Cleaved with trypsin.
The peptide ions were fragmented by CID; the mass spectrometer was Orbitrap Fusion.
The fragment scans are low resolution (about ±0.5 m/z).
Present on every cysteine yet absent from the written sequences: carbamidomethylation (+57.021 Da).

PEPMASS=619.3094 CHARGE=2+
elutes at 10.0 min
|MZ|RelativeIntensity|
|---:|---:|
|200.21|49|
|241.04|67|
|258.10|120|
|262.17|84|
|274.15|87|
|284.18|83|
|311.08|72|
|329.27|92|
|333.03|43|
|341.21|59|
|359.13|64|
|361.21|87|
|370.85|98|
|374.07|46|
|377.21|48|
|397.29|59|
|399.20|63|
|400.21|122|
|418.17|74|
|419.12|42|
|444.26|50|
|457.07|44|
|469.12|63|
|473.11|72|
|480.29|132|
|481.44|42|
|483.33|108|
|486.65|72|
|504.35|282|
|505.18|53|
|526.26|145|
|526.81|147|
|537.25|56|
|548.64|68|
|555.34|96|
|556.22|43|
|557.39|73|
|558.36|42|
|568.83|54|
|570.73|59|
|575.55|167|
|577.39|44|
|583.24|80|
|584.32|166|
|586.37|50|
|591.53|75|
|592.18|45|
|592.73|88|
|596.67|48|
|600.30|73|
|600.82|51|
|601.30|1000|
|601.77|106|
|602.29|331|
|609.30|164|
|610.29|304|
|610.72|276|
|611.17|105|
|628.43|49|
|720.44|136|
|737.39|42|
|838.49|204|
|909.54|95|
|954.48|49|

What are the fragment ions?
258.10 -> b3, 284.18 -> y2, 311.08 -> b4-H2O, 329.27 -> b4, 400.21 -> b5, 483.33 -> b6-H2O, 526.26 -> y10^2, 601.30 -> a7, 609.30 -> y5, 610.29 -> prec-H2O^2, 720.44 -> y6-NH3, 737.39 -> y6, 838.49 -> y7, 909.54 -> y8, 954.48 -> b10

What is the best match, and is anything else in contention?
ADAAATQPVEHK
P(correct): 0.99
Could also be: none close

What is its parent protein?
Lipase maturation factor (AB1Y20_003591, A0AB34J535), residues 492 to 503.

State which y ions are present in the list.
y2, y5, y6, y7, y8 and y10.

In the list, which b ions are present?
b3, b4, b5 and b10.

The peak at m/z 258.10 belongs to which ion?
At m/z 258.10: b3, corresponding to the first 3 residues (ADA), charge 1+.